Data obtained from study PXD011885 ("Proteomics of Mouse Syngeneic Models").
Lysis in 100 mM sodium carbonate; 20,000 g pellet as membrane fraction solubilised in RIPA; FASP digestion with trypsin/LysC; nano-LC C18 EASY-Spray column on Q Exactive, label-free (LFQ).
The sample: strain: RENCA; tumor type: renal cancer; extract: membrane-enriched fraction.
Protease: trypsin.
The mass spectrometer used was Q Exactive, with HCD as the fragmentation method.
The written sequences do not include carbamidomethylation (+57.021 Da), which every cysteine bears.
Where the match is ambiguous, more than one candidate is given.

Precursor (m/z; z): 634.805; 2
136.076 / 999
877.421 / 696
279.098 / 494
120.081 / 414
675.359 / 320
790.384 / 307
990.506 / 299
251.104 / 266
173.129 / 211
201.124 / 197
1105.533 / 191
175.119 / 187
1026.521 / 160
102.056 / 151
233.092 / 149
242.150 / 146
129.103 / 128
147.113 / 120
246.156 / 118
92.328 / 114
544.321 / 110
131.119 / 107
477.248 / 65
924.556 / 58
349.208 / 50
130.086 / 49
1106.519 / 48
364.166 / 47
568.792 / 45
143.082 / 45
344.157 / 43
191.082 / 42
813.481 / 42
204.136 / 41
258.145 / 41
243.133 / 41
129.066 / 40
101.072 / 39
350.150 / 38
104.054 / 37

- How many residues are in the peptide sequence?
  The peptide has 11 residues.

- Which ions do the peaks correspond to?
  y1 175.119
y2 246.156
y5 544.321
y6 675.359
y7 790.384
y8 877.421
y9 990.506
y10 1105.533
b2 279.098
a2 251.104
int LS-CO 173.129
int LS 201.124
immonium M 104.054
immonium Y 136.076

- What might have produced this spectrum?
  YDLSDMNAIAR
Confidence: secure, 99%
Runners-up: none

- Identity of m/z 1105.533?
  The peak at m/z 1105.533 is assigned to y10, which represents the last 10 residues (DLSDMNAIAR), charge 1+.

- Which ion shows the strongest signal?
  The peak at m/z 136.076 is immonium Y: the immonium ion of tyrosine.

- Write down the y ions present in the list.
  y1, y2, y5, y6, y7, y8, y9 and y10.

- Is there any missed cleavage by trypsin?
  None.